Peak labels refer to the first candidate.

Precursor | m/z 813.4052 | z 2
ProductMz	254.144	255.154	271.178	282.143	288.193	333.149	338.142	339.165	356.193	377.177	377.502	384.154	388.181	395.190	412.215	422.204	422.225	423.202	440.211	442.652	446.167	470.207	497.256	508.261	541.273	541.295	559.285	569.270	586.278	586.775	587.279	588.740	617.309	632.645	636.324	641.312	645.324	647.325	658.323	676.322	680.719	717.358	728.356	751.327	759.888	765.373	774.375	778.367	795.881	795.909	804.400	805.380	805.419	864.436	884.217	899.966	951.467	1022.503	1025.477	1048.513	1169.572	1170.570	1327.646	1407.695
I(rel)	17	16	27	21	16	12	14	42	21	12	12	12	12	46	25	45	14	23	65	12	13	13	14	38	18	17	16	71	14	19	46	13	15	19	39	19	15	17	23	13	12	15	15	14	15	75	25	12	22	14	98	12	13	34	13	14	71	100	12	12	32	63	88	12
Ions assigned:
- y8, 1022.503
- prec-H2O++, 804.400
- y11, 1327.646
- y5, 765.373
- y7, 951.467
- b4-NH3, 440.211
- b5-NH3, 587.279
- b3-NH3, 339.165
- y4, 636.324
- y3, 508.261
- y6, 864.436
- y9, 1169.572
- a2, 271.178
- b6-NH3, 658.323
- b2-NH3, 282.143
- b3, 356.193
Top candidate: [Carbamidomethyl]-QIGTFASVEQFWR - 30%; alternatively another sequence or form - 70%

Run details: Organism: Homo sapiens. Sample conditions: strain: FreeStyle 293-F; material: cells; treatment: biotinylated GCGR agonist; dose: 1 µM; time: 10 min. Proteins were digested with trypsin.